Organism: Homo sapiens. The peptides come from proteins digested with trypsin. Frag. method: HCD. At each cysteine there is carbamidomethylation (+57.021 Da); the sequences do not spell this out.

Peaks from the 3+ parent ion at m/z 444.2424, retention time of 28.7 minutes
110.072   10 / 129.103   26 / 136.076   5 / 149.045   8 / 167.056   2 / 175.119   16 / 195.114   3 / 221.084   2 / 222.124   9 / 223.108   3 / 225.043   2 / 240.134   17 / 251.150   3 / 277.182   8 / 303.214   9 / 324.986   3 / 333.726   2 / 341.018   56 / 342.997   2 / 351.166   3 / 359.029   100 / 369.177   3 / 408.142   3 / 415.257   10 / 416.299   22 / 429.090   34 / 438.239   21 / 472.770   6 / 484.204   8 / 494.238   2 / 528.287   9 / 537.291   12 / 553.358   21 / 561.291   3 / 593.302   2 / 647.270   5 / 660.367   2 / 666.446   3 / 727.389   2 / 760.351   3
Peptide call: EKEDYLHLKR (99%)
Theoretical neutral mass: 1329.7041 Da | Precursor error: +1.0 ppm | Explained intensity: 43% | Cleavages seen: 8 of 9 | Protein match: Rho-related BTB domain-containing protein 2 (RHOBTB2, Q9BYZ6) | Organism: Homo sapiens | Precursor neutral mass: 1329.705 Da | Order taken from the database: E1-K2
Matched peaks:
ion	m/z
imm H	110.072
imm Y	136.076
y_1	175.119
b_2-18	240.134
internal-LH	251.150
y_4^2+	277.182
y_2	303.214
y_5^2+	333.726
b_3-18	369.177
internal-EDY	408.142
y_6^2+	415.257
y_3	416.299
precursor-18^3+	438.239
y_7^2+	472.770
b_4-18	484.204
y_8-18^2+	528.287
y_8^2+	537.291
y_4	553.358
b_5-18	647.270
y_5	666.446
b_6-18	760.351